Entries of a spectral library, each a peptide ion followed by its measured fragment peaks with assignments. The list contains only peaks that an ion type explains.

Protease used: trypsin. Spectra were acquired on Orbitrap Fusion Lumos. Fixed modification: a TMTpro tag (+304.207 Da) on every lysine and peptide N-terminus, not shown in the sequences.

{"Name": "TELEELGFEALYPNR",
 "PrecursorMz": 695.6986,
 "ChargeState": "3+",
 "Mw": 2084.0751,
 "masses": [120.081, 136.075, 386.214, 549.277, 648.390, 733.399, 777.433, 862.447, 906.477, 1076.583],
 "heights": [62.6, 38.2, 57.8, 48.9, 40.4, 61.7, 61.6, 34.0, 100.0, 42.9],
 "ann": ["imm(F)", "imm(Y)", "y3+", "y4+", "b3+", "y6+", "b4+", "y7+", "b5+", "b7+"]}
Confidence: 0.99